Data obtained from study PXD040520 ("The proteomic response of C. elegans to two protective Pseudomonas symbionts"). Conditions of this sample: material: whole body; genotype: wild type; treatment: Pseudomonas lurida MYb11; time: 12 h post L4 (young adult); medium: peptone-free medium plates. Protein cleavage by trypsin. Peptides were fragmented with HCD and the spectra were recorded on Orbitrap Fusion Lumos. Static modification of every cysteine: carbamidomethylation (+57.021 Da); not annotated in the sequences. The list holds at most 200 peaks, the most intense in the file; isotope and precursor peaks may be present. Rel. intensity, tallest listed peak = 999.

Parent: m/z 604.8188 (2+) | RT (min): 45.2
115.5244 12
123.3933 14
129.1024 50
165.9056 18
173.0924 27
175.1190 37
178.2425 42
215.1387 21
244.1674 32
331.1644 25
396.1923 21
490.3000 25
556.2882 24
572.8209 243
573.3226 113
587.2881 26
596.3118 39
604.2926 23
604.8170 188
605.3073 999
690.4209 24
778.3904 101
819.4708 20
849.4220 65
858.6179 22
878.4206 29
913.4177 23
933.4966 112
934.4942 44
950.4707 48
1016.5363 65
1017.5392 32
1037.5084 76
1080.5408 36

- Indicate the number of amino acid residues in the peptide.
  Residues: 10.

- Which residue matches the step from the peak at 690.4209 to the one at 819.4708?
  The residue mass of glutamate (E) is 129.0426, which matches the gap of 129.0499.

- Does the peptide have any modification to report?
  Yes, the peptide is modified: oxidation on M2.

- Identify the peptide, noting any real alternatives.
  KM[Oxidation]NESITTLR (99%)

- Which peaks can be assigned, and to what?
  175.12 y(1), 490.30 y(4), 572.82 precursor-CH4SO^2+, 573.32 precursor-CH4SO^2+ 13C, 596.31 precursor-NH3^2+, 604.82 precursor^2+, 690.42 y(6), 819.47 y(7), 933.50 y(8), 934.49 y(8) 13C, 1016.54 y(9)-CH4SO, 1017.54 y(9)-CH4SO 13C, 1080.54 y(9)

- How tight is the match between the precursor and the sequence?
  Calculated m/z: 604.8188; error: 0.0 ppm.

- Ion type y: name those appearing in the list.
  y1, y4, y6, y7, y8 and y9.